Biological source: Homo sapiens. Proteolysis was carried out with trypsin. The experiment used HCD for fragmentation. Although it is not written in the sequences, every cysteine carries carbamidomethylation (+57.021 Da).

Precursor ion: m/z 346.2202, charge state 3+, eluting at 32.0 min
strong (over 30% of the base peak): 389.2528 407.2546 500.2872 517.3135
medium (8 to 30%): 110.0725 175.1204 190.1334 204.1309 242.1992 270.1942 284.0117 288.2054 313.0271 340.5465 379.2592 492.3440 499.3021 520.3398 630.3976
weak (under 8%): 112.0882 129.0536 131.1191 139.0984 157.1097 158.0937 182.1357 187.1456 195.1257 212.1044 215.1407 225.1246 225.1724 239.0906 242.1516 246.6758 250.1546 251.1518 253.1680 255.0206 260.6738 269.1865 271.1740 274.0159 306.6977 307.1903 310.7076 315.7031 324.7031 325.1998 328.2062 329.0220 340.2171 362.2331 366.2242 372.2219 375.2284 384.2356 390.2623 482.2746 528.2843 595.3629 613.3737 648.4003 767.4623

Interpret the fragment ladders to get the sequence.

Precursor neutral mass is 1035.639 Da (m/z 346.2202, charge state 3+).

y ladder (C-terminus first), start = water + proton (19.018):
y1 175.1204: +156.1026 = R
y2 288.2054: +113.0850 = L/I
y3 389.2528: +101.0474 = T
y4 517.3135: +128.0607 = Q
y5 630.3976: +113.0841 = L/I
y6 767.4623: +137.0647 = H
Step from the last y ion to MH+: 269.18 = a gap (could be L/I + R, in either order)

For the b series, read from the N-terminus and start from a proton (1.007):
b2 270.1942: +269.1869 = a gap (could be L/I + R, in either order)
b3 407.2546: +137.0604 = H
b4 520.3398: +113.0852 = L/I
b5 648.4003: +128.0605 = Q
MH+ less water exceeds the last b ion by 370.24, corresponding to a gap (residues unknown)

From these steps alone: <269.1869>HLQTLR. Leu and Ile weigh the same, so both are written L.

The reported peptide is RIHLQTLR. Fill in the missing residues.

269.1869 Da is RI, whose residues add up to 269.185.
Its calculated mass is 1035.630 Da, and the precursor gives 1035.639.

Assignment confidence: near certain, 99%
Fragment annotation:
mz,ion
110.0725,imm. H
112.0882,imm. R-NH3
157.1097,y(1)-H2O
158.0937,y(1)-NH3
175.1204,y(1)
187.1456,internal TL-CO
195.1257,b(3)-H2O²⁺
204.1309,b(3)²⁺
215.1407,internal TL
242.1516,internal LQ
242.1992,a(2)
250.1546,y(4)-H2O²⁺
251.1518,internal IH
253.1680,b(2)-NH3
260.6738,b(4)²⁺
270.1942,b(2)
288.2054,y(2)
306.6977,y(5)-H2O²⁺
307.1903,y(5)-NH3²⁺
315.7031,y(5)²⁺
324.7031,b(5)²⁺
340.2171,p-H2O³⁺
340.5465,p-NH3³⁺
366.2242,b(6)-H2O²⁺
375.2284,b(6)²⁺
379.2592,a(3)
384.2356,y(6)²⁺
389.2528,y(3)
407.2546,b(3)
492.3440,a(4)
499.3021,y(4)-H2O
500.2872,y(4)-NH3
517.3135,y(4)
520.3398,b(4)
613.3737,y(5)-NH3
630.3976,y(5)
648.4003,b(5)
767.4623,y(6)